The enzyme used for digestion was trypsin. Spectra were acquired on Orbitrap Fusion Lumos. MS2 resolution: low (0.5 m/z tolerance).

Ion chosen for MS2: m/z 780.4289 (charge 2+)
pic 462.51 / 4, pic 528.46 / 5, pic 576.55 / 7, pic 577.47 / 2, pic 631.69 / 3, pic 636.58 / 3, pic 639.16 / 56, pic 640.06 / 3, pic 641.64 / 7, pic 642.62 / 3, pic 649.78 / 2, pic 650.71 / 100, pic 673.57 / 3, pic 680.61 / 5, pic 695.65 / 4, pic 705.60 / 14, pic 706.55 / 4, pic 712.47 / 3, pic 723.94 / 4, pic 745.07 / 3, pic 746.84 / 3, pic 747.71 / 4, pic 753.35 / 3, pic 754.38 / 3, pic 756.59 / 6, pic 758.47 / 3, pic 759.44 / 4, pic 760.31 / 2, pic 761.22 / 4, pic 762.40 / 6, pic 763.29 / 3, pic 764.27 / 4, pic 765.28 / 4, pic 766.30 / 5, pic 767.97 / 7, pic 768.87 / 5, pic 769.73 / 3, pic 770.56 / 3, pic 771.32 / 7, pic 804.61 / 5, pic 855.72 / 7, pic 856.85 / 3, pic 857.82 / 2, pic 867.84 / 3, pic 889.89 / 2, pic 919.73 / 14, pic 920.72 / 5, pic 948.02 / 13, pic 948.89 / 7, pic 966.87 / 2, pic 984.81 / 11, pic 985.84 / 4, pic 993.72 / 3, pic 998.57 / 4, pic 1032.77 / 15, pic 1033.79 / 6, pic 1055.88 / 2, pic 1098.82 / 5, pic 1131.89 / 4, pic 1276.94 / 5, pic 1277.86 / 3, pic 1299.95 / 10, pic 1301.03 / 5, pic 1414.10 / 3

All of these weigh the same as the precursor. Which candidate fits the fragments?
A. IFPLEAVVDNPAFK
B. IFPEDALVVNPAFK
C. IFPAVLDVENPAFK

The answer is C.

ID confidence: secure, 99%
Peak annotations: {"y4": 462.51, "b5": 528.46, "y5": 576.55, "y5 iso1": 577.47, "b6": 641.64, "b6 iso1": 642.62, "y12^2+": 650.71, "y6": 705.60, "y6 iso1": 706.55, "b7": 756.59, "y7": 804.61, "b8": 855.72, "b8 iso1": 856.85, "y8": 919.73, "y8 iso1": 920.72, "b9": 984.81, "b9 iso1": 985.84, "y9": 1032.77, "y9 iso1": 1033.79, "b10": 1098.82, "y10": 1131.89, "y12": 1299.95, "y12 iso1": 1301.03, "b13": 1414.10}